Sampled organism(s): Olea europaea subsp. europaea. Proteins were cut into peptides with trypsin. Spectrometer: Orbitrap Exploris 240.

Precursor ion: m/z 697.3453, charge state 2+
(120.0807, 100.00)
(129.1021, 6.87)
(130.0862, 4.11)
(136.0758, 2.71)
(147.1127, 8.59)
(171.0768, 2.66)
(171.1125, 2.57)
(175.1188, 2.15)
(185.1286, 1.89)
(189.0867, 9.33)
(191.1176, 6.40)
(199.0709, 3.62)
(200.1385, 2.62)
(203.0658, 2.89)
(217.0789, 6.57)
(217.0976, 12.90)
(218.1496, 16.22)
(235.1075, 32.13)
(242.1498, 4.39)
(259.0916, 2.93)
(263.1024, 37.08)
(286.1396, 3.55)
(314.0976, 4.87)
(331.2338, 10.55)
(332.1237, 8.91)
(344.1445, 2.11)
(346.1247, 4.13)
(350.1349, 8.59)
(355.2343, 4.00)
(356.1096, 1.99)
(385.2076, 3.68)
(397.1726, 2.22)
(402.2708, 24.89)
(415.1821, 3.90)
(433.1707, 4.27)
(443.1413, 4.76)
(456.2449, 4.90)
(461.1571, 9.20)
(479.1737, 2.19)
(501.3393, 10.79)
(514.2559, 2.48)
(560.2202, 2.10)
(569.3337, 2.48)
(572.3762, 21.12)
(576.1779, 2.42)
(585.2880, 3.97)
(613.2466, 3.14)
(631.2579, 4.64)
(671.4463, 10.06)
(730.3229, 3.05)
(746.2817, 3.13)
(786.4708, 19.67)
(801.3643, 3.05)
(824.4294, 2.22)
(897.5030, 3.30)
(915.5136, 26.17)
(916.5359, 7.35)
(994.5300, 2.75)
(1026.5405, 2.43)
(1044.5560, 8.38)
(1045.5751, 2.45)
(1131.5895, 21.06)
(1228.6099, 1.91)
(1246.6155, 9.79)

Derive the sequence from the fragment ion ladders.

The precursor has m/z 697.3453 and charge 2+, which gives a neutral mass of 1392.676 Da.

From a start of water plus a proton (19.018), the y ions read from the C-terminal end:
y1 147.1127: +128.0949 = K
y2 218.1496: +71.0369 = A
y3 331.2338: +113.0842 = L/I
y4 402.2708: +71.0370 = A
y5 501.3393: +99.0685 = V
y6 572.3762: +71.0369 = A
y7 671.4463: +99.0701 = V
y8 786.4708: +115.0245 = D
y9 915.5136: +129.0428 = E
y10 1044.5560: +129.0424 = E
y11 1131.5895: +87.0335 = S
y12 1246.6155: +115.0260 = D
Beyond the last y ion, up to the whole peptide (MH+): 147.07 = F

The b ladder begins at 1.007 (a proton) and is read from the N-terminus:
b2 263.1024: +262.0951 = a gap that fits D + F, or M + M (order open)
b3 350.1349: +87.0325 = S
b4 479.1737: +129.0388 = E

The match is FDSEEDVAVALAK (calculated mass 1392.677 Da). Telling L from I takes more than these masses.

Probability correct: 99%
Identified fragments: 147.1127 [y1], 218.1496 [y2], 331.2338 [y3], 402.2708 [y4], 501.3393 [y5], 572.3762 [y6], 671.4463 [y7], 786.4708 [y8], 915.5136 [y9], 1044.5560 [y10], 1131.5895 [y11], 1246.6155 [y12], 263.1024 [b2], 350.1349 [b3], 479.1737 [b4], 129.1021 [y1-H2O], 130.0862 [y1-NH3], 200.1385 [y2-H2O], 897.5030 [y9-H2O], 1026.5405 [y10-H2O], 1228.6099 [y12-H2O], 332.1237 [b3-H2O], 235.1075 [a2], 171.1125 [internal-VA], 185.1286 [internal-AL], 203.0658 [internal-DS], 242.1498 [internal-AVA], 259.0916 [internal-EE], 286.1396 [internal-DVA], 344.1445 [internal-EDV], 346.1247 [internal-SEE], 355.2343 [internal-AVAL], 385.2076 [internal-DVAV], 415.1821 [internal-EDVA], 120.0807 [F immonium]